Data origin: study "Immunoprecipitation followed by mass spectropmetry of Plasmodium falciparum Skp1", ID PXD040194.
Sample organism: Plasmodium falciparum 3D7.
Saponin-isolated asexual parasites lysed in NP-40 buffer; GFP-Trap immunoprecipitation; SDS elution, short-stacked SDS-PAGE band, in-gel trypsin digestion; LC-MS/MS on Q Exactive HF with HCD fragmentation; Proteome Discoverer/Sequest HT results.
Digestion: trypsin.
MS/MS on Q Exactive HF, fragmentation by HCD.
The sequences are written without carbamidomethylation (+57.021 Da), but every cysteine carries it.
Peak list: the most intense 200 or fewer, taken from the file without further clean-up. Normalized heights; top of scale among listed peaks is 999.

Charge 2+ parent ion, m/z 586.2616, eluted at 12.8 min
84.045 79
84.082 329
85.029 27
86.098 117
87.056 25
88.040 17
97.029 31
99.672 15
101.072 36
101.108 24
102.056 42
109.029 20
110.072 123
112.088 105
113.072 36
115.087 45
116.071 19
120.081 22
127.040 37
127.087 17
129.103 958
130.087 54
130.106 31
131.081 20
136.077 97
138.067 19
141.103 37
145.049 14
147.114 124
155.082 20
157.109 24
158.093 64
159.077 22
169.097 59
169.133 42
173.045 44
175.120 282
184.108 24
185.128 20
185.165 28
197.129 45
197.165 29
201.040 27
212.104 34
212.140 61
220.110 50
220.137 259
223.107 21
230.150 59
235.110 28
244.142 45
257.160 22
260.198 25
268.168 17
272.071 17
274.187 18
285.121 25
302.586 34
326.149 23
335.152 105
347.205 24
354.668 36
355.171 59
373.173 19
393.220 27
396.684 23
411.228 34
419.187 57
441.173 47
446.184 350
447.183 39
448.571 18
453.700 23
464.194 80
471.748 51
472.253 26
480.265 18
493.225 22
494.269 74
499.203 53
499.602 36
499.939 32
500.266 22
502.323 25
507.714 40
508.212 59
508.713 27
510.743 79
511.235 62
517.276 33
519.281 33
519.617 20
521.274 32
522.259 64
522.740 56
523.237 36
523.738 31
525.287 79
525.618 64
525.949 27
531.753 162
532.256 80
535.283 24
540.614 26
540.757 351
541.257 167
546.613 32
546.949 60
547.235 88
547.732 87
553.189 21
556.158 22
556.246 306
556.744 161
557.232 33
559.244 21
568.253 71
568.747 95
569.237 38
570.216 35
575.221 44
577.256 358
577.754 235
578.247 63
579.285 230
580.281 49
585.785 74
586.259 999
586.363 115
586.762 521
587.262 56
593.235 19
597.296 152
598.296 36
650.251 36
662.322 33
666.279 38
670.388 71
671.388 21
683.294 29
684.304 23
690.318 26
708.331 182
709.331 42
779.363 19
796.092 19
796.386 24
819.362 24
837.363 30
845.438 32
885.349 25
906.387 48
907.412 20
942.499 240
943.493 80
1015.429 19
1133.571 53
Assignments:
- parent^2, 586.26
- parent^2 13C, 586.76
- parent-H2O^2, 577.26
- y(3)-H2O, 446.18
- y(1), 175.12
- parent-H2O^2 13C, 577.75
- b(5), 579.29
- b(6), 708.33
- imm(L/I), 86.10
- y(2), 335.15
- imm(R-NH3), 112.09
- y(3), 464.19
- a(4), 494.27
- y(1)-NH3, 158.09
- b(4), 522.26
- b(7)^2, 419.19
- parent^2 13C2, 587.26
- b(8)^2, 499.20
- y(4)-H2O, 575.22
- b(6) 13C, 709.33
- imm(E), 102.06
- y(3)-H2O 13C, 447.18
- y(5), 650.25
- b(6)^2, 354.67
- b(7), 837.36
- b(6)-H2O, 690.32
- a(1), 101.11
- b(7)-H2O, 819.36
- y(4), 593.24
Ranking: {"KLLEGEECR and a potassium ion in place of a proton (+37.956 Da), position not fixed by the fragments": "90%"}
Measured neutral mass: 1170.509 Da